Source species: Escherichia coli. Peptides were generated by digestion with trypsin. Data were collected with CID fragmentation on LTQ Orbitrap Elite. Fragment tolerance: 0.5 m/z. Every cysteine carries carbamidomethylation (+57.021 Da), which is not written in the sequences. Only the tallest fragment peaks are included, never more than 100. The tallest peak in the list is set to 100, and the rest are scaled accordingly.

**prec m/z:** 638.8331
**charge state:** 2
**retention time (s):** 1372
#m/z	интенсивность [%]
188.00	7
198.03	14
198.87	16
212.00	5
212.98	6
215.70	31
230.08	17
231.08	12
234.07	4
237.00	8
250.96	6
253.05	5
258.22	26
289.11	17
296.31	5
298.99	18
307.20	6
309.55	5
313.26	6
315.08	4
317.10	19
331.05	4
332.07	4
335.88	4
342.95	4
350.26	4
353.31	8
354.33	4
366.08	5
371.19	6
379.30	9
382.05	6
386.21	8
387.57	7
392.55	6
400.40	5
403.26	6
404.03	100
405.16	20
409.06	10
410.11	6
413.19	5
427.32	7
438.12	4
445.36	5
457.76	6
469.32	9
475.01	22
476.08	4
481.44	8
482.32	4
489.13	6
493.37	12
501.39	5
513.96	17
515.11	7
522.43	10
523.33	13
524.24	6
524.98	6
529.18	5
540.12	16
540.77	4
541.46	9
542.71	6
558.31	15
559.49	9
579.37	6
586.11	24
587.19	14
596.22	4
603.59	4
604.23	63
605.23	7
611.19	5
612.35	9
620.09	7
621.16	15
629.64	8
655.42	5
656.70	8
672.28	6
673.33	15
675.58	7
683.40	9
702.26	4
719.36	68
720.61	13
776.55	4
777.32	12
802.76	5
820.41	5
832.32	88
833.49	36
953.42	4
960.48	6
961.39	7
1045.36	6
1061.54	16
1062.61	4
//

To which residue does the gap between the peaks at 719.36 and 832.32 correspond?
Observed 112.96, residue mass 113.08, matched to leucine or isoleucine (L/I).

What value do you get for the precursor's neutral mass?
Take the m/z, subtract 1.00728, multiply what remains by 2, and you get 1275.652 Da.

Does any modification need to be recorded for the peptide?
No.

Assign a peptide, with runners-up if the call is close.
NTTKLDESVNR
Probability: 0.99
Close rivals: none in contention

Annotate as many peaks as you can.
y5: 604.23
y6: 719.36
y7: 832.32
y9: 1061.54
b3: 317.10
b5: 558.31
b6: 673.33
y3-NH3: 371.19
y6-NH3: 702.26
y9-H2O++: 522.43
b2-H2O: 198.03
b3-H2O: 298.99
a2: 188.00
y2 or a3: 289.11
y5 isotope: 605.23
y7 isotope: 833.49
y9 isotope: 1062.61

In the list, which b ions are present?
b3, b5 and b6.

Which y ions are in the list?
y5, y6, y7 and y9.

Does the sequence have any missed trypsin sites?
Yes; the enzyme missed 1, after K4.